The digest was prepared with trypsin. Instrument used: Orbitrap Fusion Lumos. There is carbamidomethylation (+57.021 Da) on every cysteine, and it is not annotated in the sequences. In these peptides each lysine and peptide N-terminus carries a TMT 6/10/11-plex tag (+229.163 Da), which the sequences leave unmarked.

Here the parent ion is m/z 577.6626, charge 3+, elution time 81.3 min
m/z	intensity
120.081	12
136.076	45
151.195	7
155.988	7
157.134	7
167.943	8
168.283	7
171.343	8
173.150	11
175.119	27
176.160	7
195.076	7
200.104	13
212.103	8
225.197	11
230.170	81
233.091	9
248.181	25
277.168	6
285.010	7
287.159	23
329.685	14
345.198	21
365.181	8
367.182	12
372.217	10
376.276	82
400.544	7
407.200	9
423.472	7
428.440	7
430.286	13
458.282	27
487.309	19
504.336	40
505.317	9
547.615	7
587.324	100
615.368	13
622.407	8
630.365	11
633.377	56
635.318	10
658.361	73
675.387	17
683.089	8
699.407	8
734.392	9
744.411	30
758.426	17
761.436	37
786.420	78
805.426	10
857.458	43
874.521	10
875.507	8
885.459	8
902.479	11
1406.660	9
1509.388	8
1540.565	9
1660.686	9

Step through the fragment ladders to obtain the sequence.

The neutral mass calculated from the precursor m/z 577.6626 and charge 3+ is 1729.966 Da.

y fragments, read from the C-terminus, starting with one water and one proton (19.018):
y1 376.276: +357.258 = K(+229.16)
y2 504.336: +128.060 = Q
y3 633.377: +129.041 = E
y4 761.436: +128.059 = Q
y5 874.521: +113.085 = L/I
How far from the last y ion to MH+? 856.45 = a stretch of undetermined residues

Beginning at a proton (1.007), read the b ions from the N-terminus:
b1 345.198: +344.191 = D with the terminal +229.16
b2 458.282: +113.084 = L/I
b3 587.324: +129.042 = E
b4 658.361: +71.037 = A
b5 786.420: +128.059 = Q
b6 857.458: +71.038 = A

DIEAQALQEQK, calculated mass 1729.962 Da, is the peptide that was matched. The mass differences alone cannot distinguish L from I.

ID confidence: 99%
Annotated peaks: 376.28 (y_1); 504.34 (y_2); 633.38 (y_3); 761.44 (y_4); 874.52 (y_5); 345.20 (b_1); 458.28 (b_2); 587.32 (b_3); 658.36 (b_4); 786.42 (b_5); 857.46 (b_6); 487.31 (y_2-NH3); 615.37 (y_3-H2O); 744.41 (y_4-NH3); 372.22 (y_4-H2O++); 430.29 (a_2); 630.37 (a_4); 758.43 (a_5); 200.10 (internal AQ); 230.17 (tag ion)